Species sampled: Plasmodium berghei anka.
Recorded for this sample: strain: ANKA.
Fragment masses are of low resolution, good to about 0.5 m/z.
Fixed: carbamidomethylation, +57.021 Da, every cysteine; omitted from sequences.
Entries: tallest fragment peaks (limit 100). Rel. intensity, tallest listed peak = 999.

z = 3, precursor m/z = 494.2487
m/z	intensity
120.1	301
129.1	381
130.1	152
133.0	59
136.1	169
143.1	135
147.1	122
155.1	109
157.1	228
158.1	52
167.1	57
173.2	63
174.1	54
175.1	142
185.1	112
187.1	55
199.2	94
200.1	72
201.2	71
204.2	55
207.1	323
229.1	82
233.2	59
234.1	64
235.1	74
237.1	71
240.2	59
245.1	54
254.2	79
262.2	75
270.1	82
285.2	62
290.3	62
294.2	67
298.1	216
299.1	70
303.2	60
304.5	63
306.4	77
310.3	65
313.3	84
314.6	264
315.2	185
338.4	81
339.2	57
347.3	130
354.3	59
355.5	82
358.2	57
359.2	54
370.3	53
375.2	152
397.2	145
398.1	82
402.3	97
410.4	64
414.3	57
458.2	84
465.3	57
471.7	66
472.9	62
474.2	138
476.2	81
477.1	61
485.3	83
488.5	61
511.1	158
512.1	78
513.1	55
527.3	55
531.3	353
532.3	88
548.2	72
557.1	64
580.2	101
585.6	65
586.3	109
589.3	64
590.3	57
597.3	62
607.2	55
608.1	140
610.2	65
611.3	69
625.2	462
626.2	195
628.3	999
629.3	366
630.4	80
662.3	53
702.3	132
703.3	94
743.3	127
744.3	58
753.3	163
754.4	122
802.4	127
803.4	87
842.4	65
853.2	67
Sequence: CHVNNIDPGVLSR, 0.99
Chemical formula: C61H101N21O20S
Mass error: -0.7 ppm
Intensity explained: 42%
Cleavages seen: 11 of 12
Assigned peaks:
| m/z | ion |
|---|---|
| 133.0 | a1 |
| 157.1 | y1-H2O |
| 175.1 | y1 |
| 199.2 | b3^2+ |
| 262.2 | y2 |
| 270.1 | a2 |
| 298.1 | b2 |
| 313.3 | b5^2+ |
| 314.6 | y6^2+ |
| 358.2 | y3-NH3 |
| 375.2 | y3 |
| 397.2 | b3 |
| 474.2 | y4 |
| 476.2 | b8^2+ |
| 511.1 | b4 |
| 531.3 | y5 |
| 532.3 | y5 isotope |
| 607.2 | b5-H2O |
| 608.1 | b5-NH3 |
| 625.2 | b5 |
| 626.2 | b5 isotope |
| 628.3 | y6 |
| 629.3 | y6 isotope |
| 743.3 | y7 |
| 744.3 | y7 isotope |